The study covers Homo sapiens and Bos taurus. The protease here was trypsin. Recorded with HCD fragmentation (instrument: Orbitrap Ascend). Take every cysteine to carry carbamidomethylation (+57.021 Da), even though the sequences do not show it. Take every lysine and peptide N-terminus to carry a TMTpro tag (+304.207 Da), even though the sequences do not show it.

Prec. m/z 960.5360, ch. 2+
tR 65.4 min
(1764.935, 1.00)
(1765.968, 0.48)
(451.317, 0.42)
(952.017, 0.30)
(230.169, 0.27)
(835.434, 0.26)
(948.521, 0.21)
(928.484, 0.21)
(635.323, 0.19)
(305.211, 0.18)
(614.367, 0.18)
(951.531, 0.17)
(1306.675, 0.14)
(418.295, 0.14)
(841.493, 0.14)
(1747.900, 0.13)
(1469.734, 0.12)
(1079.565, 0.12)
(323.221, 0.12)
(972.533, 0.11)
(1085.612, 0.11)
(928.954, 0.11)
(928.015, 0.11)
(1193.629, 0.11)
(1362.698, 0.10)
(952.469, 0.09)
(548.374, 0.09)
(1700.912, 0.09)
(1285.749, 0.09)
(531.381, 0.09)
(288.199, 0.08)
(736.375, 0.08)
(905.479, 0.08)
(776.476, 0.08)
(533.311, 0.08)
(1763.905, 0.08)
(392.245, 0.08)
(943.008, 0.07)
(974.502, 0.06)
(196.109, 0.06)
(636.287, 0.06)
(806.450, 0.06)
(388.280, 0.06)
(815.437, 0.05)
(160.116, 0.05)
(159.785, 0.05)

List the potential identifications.
SQDTVLMNLYK
Reliability: firm

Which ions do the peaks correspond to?
305.21 → tag ion
392.25 → b1+
451.32 → y1+
614.37 → y2+
635.32 → b3+
736.38 → b4+
835.43 → b5+
841.49 → y4+
948.52 → b6+
951.53 → precursor-H2O++
952.02 → precursor-NH3++
972.53 → y5+
1079.57 → b7+
1085.61 → y6+
1193.63 → b8+
1285.75 → y8+
1306.68 → b9+
1469.73 → b10+

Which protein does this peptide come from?
Pre-rRNA-processing protein TSR1 homolog (TSR1, Q2NL82, Homo sapiens), residues 761 to 771 (not unique: other genes encoding it, 1).